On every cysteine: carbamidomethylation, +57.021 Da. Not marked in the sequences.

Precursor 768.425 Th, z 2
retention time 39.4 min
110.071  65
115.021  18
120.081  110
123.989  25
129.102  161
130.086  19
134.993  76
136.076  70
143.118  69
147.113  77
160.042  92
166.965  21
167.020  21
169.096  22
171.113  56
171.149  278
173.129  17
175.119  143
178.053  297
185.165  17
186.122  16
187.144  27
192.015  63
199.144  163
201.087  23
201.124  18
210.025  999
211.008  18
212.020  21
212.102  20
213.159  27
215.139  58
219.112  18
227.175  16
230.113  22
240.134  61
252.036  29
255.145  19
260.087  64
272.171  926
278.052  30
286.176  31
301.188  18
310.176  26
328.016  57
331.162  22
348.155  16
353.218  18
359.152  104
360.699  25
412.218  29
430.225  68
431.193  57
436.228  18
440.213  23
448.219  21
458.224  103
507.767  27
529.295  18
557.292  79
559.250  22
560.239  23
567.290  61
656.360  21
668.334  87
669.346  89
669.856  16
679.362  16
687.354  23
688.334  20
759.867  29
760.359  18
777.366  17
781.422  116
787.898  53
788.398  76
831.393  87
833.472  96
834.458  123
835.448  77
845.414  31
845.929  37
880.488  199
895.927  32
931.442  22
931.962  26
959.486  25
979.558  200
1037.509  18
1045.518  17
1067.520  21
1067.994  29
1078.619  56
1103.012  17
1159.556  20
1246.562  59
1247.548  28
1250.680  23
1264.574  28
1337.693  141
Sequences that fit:
- VVSGDVVVITHEGPK, 0.99
PTMs: none
Elemental formula: C68H114N18O22
Matched intensity: 31%
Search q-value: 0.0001
Ions assigned: {"y1": 147.113, "y3": 301.188, "y4": 430.225, "y5": 567.290, "y6": 668.334, "y7": 781.422, "y8": 880.488, "y9": 979.558, "y10": 1078.619, "y12": 1250.680, "y13": 1337.693, "y13 2+": 669.346, "b2": 199.144, "b3": 286.176, "b5": 458.224, "b6": 557.292, "b7": 656.360, "y1-H2O": 129.102, "y1-NH3": 130.086, "y4-H2O": 412.218, "b5-H2O": 440.213, "a2": 171.149, "a6": 529.295, "int SGD": 260.087, "imm. H": 110.071}

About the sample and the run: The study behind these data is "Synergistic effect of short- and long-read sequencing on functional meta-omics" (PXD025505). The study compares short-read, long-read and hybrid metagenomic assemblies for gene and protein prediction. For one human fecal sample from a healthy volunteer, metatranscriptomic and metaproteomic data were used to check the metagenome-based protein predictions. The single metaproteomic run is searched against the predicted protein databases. Sample details: organism: human gut metagenome; material: feces; clinical group: healthy; extract: protein fraction from sequential DNA/RNA/protein extraction, in-gel tryptic digest. Proteins were proteolysed with trypsin. For these measurements the instrument was Q Exactive HF.